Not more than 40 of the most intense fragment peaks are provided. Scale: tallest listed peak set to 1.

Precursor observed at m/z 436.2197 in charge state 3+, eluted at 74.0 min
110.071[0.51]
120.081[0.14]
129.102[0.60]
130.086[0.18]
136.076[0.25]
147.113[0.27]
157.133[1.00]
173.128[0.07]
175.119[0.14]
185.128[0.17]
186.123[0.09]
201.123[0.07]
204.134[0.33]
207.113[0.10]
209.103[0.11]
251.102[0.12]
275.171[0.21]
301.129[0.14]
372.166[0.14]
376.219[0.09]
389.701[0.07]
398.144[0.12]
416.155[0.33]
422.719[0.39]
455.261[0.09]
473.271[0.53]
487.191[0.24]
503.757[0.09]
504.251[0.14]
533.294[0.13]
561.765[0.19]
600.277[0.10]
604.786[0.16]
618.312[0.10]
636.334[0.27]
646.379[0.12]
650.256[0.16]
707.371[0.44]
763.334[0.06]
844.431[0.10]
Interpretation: ALDYHAYPTAGK - 0.99
PTMs: none
Formula: C60H87N15O18
Calculated monoisotopic mass: 1305.6354 Da
Share of listed intensity explained: 82%
Bond coverage: 11 of 11
Protein match: NADP-dependent malic enzyme (VC_2681, Q9KNQ0)
Position in protein: 19-30
Organism: Vibrio cholerae
Order not shown by the fragments: none
Fragment matches: [(147.113, "y1"), (204.134, "y2"), (275.171, "y3"), (376.219, "y4"), (473.271, "y5"), (636.334, "y6"), (707.371, "y7"), (844.431, "y8"), (422.719, "y8++"), (504.251, "y9++"), (561.765, "y10++"), (618.312, "y11++"), (185.128, "b2"), (600.277, "b5"), (129.102, "y1-H2O"), (130.086, "y1-NH3"), (186.123, "y2-H2O"), (455.261, "y5-H2O"), (157.133, "a2"), (209.103, "internal HA"), (301.129, "internal YH"), (372.166, "internal YHA"), (416.155, "internal DYH"), (487.191, "internal DYHA"), (110.071, "H immonium"), (136.076, "Y immonium")]

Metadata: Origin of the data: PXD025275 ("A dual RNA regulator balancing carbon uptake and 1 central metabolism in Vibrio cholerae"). Source organism: Vibrio cholerae O1 biovar El Tor str. N16961. Co-immunoprecipitation proteomics to identify proteins binding the small protein VcdP in Vibrio cholerae. Wild-type cells carrying an empty vector control or a SPA-tagged VcdP over-expression plasmid were pulled down with anti-FLAG antibody, in three replicates each. Protein digestion was performed with trypsin. Run on Q Exactive Plus, fragmented with HCD.